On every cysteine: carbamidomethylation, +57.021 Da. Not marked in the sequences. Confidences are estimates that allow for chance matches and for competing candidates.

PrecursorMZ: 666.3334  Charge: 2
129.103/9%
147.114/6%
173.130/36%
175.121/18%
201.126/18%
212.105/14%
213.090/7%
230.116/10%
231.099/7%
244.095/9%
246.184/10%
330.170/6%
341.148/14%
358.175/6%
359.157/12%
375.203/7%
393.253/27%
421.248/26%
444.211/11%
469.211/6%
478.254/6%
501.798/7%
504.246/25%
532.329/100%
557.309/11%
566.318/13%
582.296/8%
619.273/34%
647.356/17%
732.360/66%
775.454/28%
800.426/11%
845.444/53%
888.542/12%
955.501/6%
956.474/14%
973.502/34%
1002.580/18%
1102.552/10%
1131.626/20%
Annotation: 175.121 [y1 +R] | 375.203 [y3 +AE] | 504.246 [y4 +E] | 619.273 [y5 +D] | 732.360 [y6 +L] | 845.444 [y7 +I] | 973.502 [y8 +Q] | 1102.552 [y9 +Q[Deamidated]] | 230.116 [b3 +GAT] | 359.157 [b4 +Q[Deamidated]] | 358.175 [y3-NH3] | 955.501 [y8-H2O] | 956.474 [y8-NH3] | 478.254 [y8-H2O^2] | 212.105 [b3-H2O] | 341.148 [b4-H2O] | 469.211 [b5-H2O] | 582.296 [b6-H2O] | 213.090 [int. TQ[Deamidated]-H2O] | 231.099 [int. TQ[Deamidated]]
Sequences that fit:
1. GATQ[Deamidated]QILDEAER	0.99
Modified residues: deamidation on Q4
Source protein: T-complex protein 1 subunit beta (CCT2, P78371)

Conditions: Source species: Homo sapiens. Proteolysis: trypsin. Tandem mass spectra were obtained on Orbitrap Fusion Lumos by means of HCD fragmentation.